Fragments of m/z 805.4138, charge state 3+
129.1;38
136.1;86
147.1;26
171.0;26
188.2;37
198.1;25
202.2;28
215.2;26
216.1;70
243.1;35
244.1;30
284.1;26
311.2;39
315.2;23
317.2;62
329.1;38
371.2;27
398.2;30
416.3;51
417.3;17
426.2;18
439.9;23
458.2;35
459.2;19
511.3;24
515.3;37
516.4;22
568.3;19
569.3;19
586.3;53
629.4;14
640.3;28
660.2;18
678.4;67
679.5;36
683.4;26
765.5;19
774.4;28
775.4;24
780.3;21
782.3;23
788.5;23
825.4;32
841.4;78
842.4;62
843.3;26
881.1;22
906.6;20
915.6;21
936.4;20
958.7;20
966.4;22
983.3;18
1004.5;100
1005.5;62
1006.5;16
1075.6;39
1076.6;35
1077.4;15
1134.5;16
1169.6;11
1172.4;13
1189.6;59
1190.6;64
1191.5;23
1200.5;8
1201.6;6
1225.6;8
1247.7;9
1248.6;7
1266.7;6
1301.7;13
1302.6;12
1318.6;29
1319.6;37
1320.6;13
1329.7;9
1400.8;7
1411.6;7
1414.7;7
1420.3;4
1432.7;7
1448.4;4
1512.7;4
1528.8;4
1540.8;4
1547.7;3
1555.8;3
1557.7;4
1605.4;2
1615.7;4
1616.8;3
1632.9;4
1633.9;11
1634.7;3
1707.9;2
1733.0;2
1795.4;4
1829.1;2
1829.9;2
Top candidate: NTLEQPVSNLENAYYYVVGLK
Estimated confidence: 0.99
PTMs: none
Share of listed intensity explained: 56%
Taxon: Xenopus laevis
Order taken from the database: N1-T2, S8-N9, G19-L20
Annotation: 129.1 (y1-H2O) | 136.1 (imm. Y) | 147.1 (y1) | 188.2 (a2) | 198.1 (b2-H2O) | 216.1 (b2) | 243.1 (y2-NH3) | 311.2 (b3-H2O) | 317.2 (y3) | 329.1 (b3) | 398.2 (y4-H2O) | 416.3 (y4) | 417.3 (y4 isotope) | 458.2 (b4) | 515.3 (y5) | 568.3 (b5-H2O) | 586.3 (b5) | 660.2 (y11++) | 678.4 (y6) | 679.5 (y6 isotope) | 683.4 (b6) | 782.3 (b7) | 841.4 (y7) | 966.4 (b9-NH3) | 983.3 (b9) | 1004.5 (y8) | 1005.5 (y8 isotope) | 1075.6 (y9) | 1134.5 (b20++) | 1189.6 (y10) | 1225.6 (b11) | 1318.6 (y11) | 1414.7 (y12-NH3) | 1528.8 (y13-NH3) | 1555.8 (b14-H2O) | 1615.7 (y14-NH3) | 1616.8 (y14-NH3 isotope) | 1632.9 (y14) | 1829.1 (y16) | 1829.9 (y16 isotope)

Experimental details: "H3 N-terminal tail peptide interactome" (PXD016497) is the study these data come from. Species sampled: Xenopus laevis. Recorded for this sample: material: egg extract; extract: biotinylated H3.3 N-terminal tail peptide pull-down, streptavidin beads. Digestion was done with trypsin. Acquisition: HCD on Orbitrap Fusion. Fragment m/z values are accurate only to about 0.5.